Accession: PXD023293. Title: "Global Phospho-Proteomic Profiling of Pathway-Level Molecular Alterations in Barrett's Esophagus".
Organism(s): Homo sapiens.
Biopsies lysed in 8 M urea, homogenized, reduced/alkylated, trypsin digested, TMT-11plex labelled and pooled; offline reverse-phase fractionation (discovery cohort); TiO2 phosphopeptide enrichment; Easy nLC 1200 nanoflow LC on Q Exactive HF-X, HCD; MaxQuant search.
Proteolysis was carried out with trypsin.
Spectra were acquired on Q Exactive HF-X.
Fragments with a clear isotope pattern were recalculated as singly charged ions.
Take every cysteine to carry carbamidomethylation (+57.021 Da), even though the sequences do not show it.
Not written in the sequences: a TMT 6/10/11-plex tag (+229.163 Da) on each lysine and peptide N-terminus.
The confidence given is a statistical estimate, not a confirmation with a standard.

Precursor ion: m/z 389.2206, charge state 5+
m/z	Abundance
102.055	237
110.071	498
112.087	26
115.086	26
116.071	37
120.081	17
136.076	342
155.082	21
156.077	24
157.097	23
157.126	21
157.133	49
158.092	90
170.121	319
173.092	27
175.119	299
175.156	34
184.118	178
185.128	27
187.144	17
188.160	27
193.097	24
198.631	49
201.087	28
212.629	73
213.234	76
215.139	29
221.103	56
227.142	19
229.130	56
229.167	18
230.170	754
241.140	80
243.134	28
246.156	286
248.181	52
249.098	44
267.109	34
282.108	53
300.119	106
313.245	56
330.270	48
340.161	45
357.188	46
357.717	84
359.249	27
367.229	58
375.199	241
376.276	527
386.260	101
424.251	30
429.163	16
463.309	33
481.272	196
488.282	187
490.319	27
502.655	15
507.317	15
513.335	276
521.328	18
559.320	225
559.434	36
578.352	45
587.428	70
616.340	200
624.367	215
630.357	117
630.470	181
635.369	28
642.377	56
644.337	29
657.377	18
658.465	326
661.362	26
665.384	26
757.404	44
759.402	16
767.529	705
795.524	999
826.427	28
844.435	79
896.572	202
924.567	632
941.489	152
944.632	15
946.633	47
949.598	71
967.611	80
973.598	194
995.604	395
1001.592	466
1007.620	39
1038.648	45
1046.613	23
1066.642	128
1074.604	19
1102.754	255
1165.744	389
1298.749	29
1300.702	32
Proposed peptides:
1. HGGYKPSDEHK (99%)
Mods: only the fixed ones
Formula: C78[13C]12H139N20[15N]3O24
Mass error: -0.6 ppm
Intensity explained: 39%
Cleavages seen: 10 of 10
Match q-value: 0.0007
Protein match: Creatine kinase B-type (CKB, P12277)
Protein positions: 97-107
Assigned peaks: 102.055 (imm. E) | 110.071 (imm. H) | 136.076 (imm. Y) | 184.118 (b1 2+) | 212.629 (b2 2+) | 230.170 (intact tag) | 241.140 (b3 2+) | 282.108 (int(PSD-H2O)) | 300.119 (int(PSD)) | 359.249 (y1-NH3) | 367.229 (b1) | 376.276 (y1) | 424.251 (b2) | 429.163 (int(PSDE)) | 481.272 (b3) | 513.335 (y2) | 578.352 (int(GYK)) | 616.340 (a4) | 624.367 (y3-H2O) | 635.369 (int(GGYK)) | 642.377 (y3) | 644.337 (b4) | 657.377 (int(KPSD)) | 757.404 (y4) | 826.427 (y5-H2O) | 844.435 (y5) | 941.489 (y6) | 973.598 (a5) | 1001.592 (b5) | 1298.749 (y7) | 1300.702 (b8)